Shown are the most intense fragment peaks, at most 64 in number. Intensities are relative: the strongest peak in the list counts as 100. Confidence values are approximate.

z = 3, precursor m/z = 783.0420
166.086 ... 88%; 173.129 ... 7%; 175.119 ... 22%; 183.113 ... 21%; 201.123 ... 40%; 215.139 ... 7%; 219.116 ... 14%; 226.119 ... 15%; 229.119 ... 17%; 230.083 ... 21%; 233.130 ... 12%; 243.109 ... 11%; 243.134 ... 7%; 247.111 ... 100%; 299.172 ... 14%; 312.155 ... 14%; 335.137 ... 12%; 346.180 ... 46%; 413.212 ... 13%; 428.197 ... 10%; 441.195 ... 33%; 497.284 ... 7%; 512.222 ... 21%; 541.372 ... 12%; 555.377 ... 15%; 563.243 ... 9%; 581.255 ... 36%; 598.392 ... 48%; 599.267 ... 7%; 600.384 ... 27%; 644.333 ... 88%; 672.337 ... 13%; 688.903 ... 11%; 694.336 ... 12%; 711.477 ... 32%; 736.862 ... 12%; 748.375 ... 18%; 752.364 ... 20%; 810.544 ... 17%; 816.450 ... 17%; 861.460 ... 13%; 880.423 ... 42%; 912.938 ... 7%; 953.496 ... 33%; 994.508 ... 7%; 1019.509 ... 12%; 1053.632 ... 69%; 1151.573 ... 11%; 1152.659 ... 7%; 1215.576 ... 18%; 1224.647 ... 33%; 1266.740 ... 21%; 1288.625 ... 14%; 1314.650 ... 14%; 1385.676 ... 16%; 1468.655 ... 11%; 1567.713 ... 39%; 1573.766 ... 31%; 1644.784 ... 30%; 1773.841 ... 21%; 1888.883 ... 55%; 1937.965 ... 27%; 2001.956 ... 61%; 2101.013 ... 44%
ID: VM(+15.99)VLDEATSAVDM(+15.99)HTDALIQR
Posterior probability: 90%
Mods: oxidation on M2 and oxidation on M13
Monoisotopic mass: 2346.1195 Da
Cleavages seen: 13 of 20
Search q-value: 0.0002
Source protein: Uncharacterized protein (SMACR_01630, A0A8S8ZWR4)
Position in protein: 1483-1503
Taxon: Sordaria macrospora
Measured neutral mass: 2346.104 Da
Peak labels: 175.119: y1, 183.113: b2-CH4SO, 219.116: a2, 247.111: b2, 346.180: b3, 600.384: y5, 736.862: y13 2+, 816.450: y7, 1151.573: y10-CH4SO, 1215.576: y10, 1314.650: y11, 1385.676: y12, 1573.766: y14, 1644.784: y15, 1773.841: y16, 1888.883: y17, 1937.965: y18-CH4SO, 2001.956: y18, 2101.013: y19

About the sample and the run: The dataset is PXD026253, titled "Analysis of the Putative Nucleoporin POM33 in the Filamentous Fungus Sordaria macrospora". Source species: Sordaria macrospora. Sample details: material: mycelium; medium: biomalt maize medium (BMM), liquid; time: 3 days growth; extract: anti-TagRFP-T pulldown, in-gel tryptic digest. The digest was prepared with trypsin. Instrument for these spectra: Q Exactive HF. Note that fragments of known charge are reported as if singly charged.